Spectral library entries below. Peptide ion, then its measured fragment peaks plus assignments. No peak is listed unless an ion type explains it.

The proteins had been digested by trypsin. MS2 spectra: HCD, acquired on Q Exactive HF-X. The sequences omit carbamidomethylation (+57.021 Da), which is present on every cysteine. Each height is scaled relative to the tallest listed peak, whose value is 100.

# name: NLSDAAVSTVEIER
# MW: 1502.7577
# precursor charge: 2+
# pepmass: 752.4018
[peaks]
175.121  17 = y1+
200.142  100 = a2+
228.137  64 = b2+
242.153  46 = internal-AAV
315.170  10 = b3+
345.146  8 = internal-SDAA
430.198  9 = b4+
501.236  9 = b5+
546.294  10 = y4+
555.246  16 = b6-NH3+
572.273  15 = b6+
671.347  8 = b7+
746.413  19 = y6+
833.446  86 = y7+
932.519  59 = y8+
1003.555  45 = y9+
1074.593  24 = y10+
1189.623  29 = y11+
1276.654  66 = y12+
Posterior probability: 0.90

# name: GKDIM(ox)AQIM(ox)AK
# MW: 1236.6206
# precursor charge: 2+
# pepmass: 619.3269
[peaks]
104.055  56 = Imm-M
129.104  100 = y1-H2O+
130.088  22 = y1-NH3+
147.115  46 = y1+
169.100  7 = b2-NH3+
186.126  47 = b2+
200.142  10 = y2-H2O+
218.153  42 = y2+
283.144  15 = b3-H2O+
301.154  32 = b3+
301.191  8 = y3-CH4SO+
365.190  14 = y3+
386.247  15 = a4+
414.236  14 = b4+
497.278  11 = b5-CH4SO+
587.327  84 = p-CH4SO++
606.335  6 = y5+
613.372  9 = y6-CH4SO+
677.374  24 = y6+
760.416  29 = y7-CH4SO+
824.414  23 = y7+
937.505  11 = y8+
988.528  24 = y9-CH4SO+
1052.518  20 = y9+
Posterior probability: 0.99

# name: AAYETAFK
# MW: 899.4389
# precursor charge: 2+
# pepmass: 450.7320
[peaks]
102.057  5 = Imm-E
115.088  8 = a2+
120.083  34 = Imm-F
129.104  13 = y1-H2O+
130.088  9 = y1-NH3+
136.078  100 = Imm-Y
147.115  22 = y1+
294.185  17 = y2+
415.215  4 = y7++
466.272  2 = y4+
758.381  3 = y6+
Posterior probability: 0.95